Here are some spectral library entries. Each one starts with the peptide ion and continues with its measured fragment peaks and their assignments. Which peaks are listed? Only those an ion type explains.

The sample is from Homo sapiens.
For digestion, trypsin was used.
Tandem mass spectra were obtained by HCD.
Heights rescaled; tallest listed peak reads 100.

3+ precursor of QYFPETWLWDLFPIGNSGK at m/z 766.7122
120.081 38 imm F
129.102 3 y1-H2O
159.092 70 imm W
183.149 8 internal PI-CO
201.123 3 internal DL-CO
204.134 2 y2
211.144 3 internal PI
227.102 6 internal PE
229.118 2 internal DL
264.134 6 a2
272.176 4 internal WL-CO
274.118 3 b2-H2O
288.134 3 internal TW
291.166 6 y3
292.129 8 b2
300.171 5 internal WL
302.113 17 internal WD
310.139 7 internal PET-H2O
328.150 8 internal PET
336.687 17 y7²⁺
382.208 5 internal PIGN
405.209 5 y4
410.221 3 y8²⁺
415.197 13 internal LWD
421.187 4 b3-H2O
439.197 11 b3
462.230 27 y5
514.229 5 internal PETW
575.315 10 y6
601.276 3 internal WLWD
627.313 5 internal PETWL
654.357 5 y7-H2O
655.343 6 y7-NH3
665.292 2 b5
672.367 100 y7
748.329 6 b6-H2O
802.411 2 y8-NH3
819.436 34 y8
924.425 3 a7
932.521 10 y9
934.412 7 b7-H2O
952.420 11 b7
1047.554 16 y10
1065.503 11 b8
1233.627 11 y11
1348.598 4 b10-H2O
1366.611 4 b10
Assignment confidence: near certain

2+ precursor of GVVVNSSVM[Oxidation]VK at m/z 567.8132
129.102 100 a2
130.086 22 y1-NH3
147.113 44 y1
157.097 56 b2
159.113 8 internal SV-CO
171.149 47 internal VV-CO
187.108 10 internal SV
199.145 17 internal VV
256.165 85 b3
334.141 6 internal SVM[Oxidation]
393.217 19 y3
579.315 10 y5
602.350 7 y6-CH4SO
666.349 33 y6
716.395 44 y7-CH4SO
763.365 7 y7-NH3
780.391 86 y7
815.462 30 y8-CH4SO
879.457 54 y8
978.529 8 y9
Assignment confidence: near certain